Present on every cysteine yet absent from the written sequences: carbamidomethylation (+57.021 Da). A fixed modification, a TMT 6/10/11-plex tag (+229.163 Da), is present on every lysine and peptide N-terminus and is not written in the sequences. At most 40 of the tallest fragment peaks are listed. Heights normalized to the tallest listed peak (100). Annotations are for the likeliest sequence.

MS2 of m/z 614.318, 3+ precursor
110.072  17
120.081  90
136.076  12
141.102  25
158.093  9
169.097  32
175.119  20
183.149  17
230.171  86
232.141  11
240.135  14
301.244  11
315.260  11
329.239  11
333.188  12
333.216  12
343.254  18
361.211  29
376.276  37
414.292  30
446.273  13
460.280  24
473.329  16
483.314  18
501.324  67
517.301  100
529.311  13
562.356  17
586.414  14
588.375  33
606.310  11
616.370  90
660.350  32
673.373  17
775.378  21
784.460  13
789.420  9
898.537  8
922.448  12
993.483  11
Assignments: 175.119 -> y1; 232.141 -> y2; 333.188 -> y3; 446.273 -> y4; 361.211 -> b1; 460.280 -> b2; 517.301 -> b3; 616.370 -> b4; 784.460 -> b6; 158.093 -> y1-NH3; 660.350 -> y6-CH4SO; 775.378 -> y7-CH4SO; 922.448 -> y8-CH4SO; 993.483 -> y9-CH4SO; 333.216 -> a1; 588.375 -> a4; 141.102 -> int. PA-CO; 169.097 -> int. PA; 240.135 -> int. PAA; 120.081 -> imm F; 230.171 -> tag ion
ID: MVGVPAAFDM[Oxidation]MLTGR, low; else MVGVPAAFDMM[Oxidation]LTGR, low
Organism: Mus musculus | Neutral mass: 1839.932 Da

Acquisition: Sample organism: Mus musculus. Sample conditions: material: skeletal muscle. Proteins were cut into peptides with trypsin. Spectra were acquired on Q Exactive HF.